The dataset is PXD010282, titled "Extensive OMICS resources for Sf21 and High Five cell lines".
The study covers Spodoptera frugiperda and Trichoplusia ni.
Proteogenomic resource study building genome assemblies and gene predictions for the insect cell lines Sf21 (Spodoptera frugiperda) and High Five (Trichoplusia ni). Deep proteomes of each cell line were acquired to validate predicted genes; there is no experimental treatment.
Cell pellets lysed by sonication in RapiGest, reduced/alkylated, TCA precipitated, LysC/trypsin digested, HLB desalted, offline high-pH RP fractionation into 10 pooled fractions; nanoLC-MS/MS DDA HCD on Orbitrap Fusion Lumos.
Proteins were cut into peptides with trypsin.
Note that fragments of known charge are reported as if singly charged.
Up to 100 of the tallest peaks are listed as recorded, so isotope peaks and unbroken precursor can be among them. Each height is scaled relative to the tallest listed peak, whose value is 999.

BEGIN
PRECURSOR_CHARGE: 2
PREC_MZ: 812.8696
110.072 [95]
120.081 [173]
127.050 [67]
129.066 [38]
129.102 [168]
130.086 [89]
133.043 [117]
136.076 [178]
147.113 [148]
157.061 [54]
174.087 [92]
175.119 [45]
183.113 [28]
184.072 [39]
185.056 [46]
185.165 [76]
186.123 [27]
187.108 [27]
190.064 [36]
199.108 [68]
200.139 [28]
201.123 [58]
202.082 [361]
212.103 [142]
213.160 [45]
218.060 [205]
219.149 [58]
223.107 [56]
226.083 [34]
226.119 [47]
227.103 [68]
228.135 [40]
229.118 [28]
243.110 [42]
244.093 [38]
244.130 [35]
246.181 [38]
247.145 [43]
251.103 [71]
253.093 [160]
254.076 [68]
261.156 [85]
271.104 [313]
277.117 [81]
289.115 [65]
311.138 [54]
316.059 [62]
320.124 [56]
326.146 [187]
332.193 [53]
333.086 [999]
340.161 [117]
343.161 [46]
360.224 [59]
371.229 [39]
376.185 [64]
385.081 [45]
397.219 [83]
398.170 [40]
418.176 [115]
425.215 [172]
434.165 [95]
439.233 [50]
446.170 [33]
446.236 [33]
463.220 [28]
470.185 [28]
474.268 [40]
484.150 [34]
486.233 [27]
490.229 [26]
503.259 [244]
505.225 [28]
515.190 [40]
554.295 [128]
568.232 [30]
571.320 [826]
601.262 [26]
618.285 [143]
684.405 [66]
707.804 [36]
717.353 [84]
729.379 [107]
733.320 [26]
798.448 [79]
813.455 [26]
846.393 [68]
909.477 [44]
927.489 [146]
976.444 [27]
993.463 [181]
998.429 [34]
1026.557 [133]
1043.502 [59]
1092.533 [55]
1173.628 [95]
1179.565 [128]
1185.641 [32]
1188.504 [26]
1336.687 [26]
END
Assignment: C[Carbamidomethyl]GDISVFEVDGNANK
Certainty: near certain
Alternative assignments: none
Elemental formula: C67H105N19O26S | Error: +2.9 ppm | Explained intensity: 37% | Bonds covered: 13 of 14 | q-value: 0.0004 | Order not shown by the fragments: C1-G2
Fragment ions: 120.08 (imm. F); 129.10 (y1-H2O); 130.09 (y1-NH3); 133.04 (a1); 147.11 (y1); 190.06 (a2); 218.06 (b2); 243.11 (int GNA); 244.13 (y2-NH3); 261.16 (y2); 332.19 (y3); 333.09 (b3); 376.19 (int VFE); 418.18 (a4); 446.17 (b4); 446.24 (y4); 463.22 (int SVFE); 486.23 (y5-NH3); 503.26 (y5); 515.19 (b5-H2O); 601.26 (y6-NH3); 618.29 (y6); 717.35 (y7); 846.39 (y8); 976.44 (y9-NH3); 993.46 (y9); 1092.53 (y10); 1179.57 (y11)